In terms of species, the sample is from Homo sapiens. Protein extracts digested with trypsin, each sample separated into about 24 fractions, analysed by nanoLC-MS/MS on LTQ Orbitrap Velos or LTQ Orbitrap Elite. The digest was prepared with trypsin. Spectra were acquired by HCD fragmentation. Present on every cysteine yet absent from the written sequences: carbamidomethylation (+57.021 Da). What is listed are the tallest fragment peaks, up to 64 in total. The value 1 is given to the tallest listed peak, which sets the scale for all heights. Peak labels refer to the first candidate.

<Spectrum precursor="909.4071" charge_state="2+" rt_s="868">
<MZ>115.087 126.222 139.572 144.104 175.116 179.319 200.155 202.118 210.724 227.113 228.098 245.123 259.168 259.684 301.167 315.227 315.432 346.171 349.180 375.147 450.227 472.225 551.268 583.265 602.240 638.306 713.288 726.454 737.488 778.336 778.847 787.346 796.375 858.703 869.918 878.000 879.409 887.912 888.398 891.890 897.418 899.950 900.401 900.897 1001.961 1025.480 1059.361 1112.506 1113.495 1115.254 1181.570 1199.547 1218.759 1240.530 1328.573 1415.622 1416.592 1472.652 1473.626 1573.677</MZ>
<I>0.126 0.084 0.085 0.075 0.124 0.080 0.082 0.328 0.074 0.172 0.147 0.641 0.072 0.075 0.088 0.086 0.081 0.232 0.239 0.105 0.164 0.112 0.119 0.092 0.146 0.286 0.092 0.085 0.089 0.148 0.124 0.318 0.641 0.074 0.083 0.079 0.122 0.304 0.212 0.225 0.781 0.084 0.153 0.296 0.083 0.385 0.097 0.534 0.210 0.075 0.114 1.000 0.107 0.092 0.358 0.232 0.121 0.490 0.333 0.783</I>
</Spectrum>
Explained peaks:
175.116 y1
349.180 y3
450.227 y4
551.268 y5
638.306 y6
796.375 y8
897.418 y9
1025.480 y10
1112.506 y11
1199.547 y12
1328.573 y13
1415.622 y14
1472.652 y15
1573.677 y16
787.346 y16^2
245.123 b2
346.171 b3
778.847 b16^2
879.409 y9-H2O
778.336 y16-H2O^2
227.113 b2-H2O
228.098 b2-NH3
602.240 b6-NH3
900.401 p-H2O^2
900.897 p-NH3^2
375.147 int TGSE
Match: SR[Deamidated]TGSESSQTGTSTTSSR, confident
Modified residues: citrullination on R2 | Monoisotopic mass: 1816.8035 Da | Mass error: -2.1 ppm | Bond coverage: 15 of 17 | From protein: Eukaryotic translation initiation factor 4B (EIF4B, P23588) | Residues: 418-435 | Protein's organism: Homo sapiens | Residues the ladder does not order: S1-R2, G11-T12